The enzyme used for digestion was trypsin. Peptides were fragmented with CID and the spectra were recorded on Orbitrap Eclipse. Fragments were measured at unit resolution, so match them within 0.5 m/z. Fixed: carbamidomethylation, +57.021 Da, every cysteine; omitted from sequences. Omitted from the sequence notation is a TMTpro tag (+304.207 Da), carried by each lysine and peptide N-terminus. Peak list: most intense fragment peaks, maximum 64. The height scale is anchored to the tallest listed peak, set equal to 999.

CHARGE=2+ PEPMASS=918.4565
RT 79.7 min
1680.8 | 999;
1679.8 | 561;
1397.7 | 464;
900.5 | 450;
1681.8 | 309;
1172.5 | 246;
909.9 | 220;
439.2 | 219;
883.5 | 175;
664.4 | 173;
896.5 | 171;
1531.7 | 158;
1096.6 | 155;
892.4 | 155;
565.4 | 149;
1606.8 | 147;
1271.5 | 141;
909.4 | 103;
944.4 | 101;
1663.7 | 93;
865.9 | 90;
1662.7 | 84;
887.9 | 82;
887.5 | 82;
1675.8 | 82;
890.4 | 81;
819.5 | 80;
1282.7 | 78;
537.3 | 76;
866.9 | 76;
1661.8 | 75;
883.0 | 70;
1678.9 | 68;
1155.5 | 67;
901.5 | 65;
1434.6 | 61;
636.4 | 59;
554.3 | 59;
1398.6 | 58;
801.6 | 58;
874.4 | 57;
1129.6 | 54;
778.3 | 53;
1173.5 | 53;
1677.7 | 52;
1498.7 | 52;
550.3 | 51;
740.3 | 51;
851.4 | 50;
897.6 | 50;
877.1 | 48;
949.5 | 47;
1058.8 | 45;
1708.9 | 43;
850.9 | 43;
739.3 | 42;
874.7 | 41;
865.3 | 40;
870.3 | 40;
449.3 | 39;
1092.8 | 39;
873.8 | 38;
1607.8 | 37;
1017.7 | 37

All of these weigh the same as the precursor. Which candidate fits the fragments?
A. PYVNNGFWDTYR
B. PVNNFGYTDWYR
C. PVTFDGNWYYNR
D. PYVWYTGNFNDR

The answer is A. b and y ion matches: 20 for A, 6 for B, 3 for C and 8 for D.

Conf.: 99%
Matched peaks: 439.2: y3 | 554.3: y4 | 565.4: b2 | 636.4: a3 | 664.4: b3 | 740.3: y5 | 778.3: b4 | 870.3: y6-NH3 | 874.4: b5-H2O | 887.5: y6 | 892.4: b5 | 909.4: prec-H2O^2 | 944.4: y7 | 949.5: b6 | 1096.6: b7 | 1155.5: y9-NH3 | 1172.5: y9 | 1173.5: y9 13C | 1271.5: y10 | 1282.7: b8 | 1397.7: b9 | 1398.6: b9 13C | 1434.6: y11 | 1498.7: b10 | 1661.8: b11 | 1662.7: b11 13C